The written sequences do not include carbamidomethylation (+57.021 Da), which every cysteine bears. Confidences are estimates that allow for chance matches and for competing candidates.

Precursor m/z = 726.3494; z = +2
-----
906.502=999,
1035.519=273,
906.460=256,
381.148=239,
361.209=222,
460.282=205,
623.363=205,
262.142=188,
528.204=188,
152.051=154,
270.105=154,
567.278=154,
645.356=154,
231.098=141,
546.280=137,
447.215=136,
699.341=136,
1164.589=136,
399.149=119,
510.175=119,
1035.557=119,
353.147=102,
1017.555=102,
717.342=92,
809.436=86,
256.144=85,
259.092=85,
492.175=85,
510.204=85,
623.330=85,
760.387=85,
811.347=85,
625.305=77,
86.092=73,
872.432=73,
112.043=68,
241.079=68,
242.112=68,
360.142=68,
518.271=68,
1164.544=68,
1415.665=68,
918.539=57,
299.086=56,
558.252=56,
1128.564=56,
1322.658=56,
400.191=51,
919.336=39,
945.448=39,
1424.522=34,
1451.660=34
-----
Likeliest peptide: EGTEEPWYVVDK (confident)
Modifications: none
Precursor mass error: +15.6 ppm
Cleavages seen: 7 of 11
Source protein: tRNA-specific 2-thiouridylase MnmA (mnmA, Q8X735)
Protein's organism: Escherichia coli
Precursor neutral mass: 1450.684 Da
Stretches of unproven order: E1-T3, P6-W7, D11-K12
Peaks accounted for:
mz,ion
262.142,y2
270.105,b3-H2O
360.142,int TEE
361.209,y3
399.149,b4-H2O
460.282,y4
518.271,y8++
623.330,y5
717.342,p-H2O++
906.460,y7
1035.519,y8
1164.544,y9

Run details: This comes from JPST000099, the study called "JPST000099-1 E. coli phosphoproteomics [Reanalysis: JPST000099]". This sample is of Escherichia coli origin. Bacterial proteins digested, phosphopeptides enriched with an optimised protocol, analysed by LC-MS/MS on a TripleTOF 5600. Digestion enzyme: trypsin. Instrument = TripleTOF 5600.